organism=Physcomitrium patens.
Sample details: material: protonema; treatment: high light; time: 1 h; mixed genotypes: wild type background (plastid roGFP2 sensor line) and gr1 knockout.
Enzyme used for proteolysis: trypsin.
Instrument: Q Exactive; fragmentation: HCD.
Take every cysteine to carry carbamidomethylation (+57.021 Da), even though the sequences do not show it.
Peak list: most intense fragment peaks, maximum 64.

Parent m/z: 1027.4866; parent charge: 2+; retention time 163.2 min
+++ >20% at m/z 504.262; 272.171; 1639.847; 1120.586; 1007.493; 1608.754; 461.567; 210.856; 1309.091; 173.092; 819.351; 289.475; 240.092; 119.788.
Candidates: {"ATADSDSSAQIQEFVEDLK": "90%"}
Calculated mass: 2052.9488 Da
Bonds covered: 5 of 18
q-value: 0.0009
Annotated peaks:
m/z 504.262: y4
m/z 1007.493: y8
m/z 1120.586: y9
m/z 1608.754: y14
m/z 173.092: b2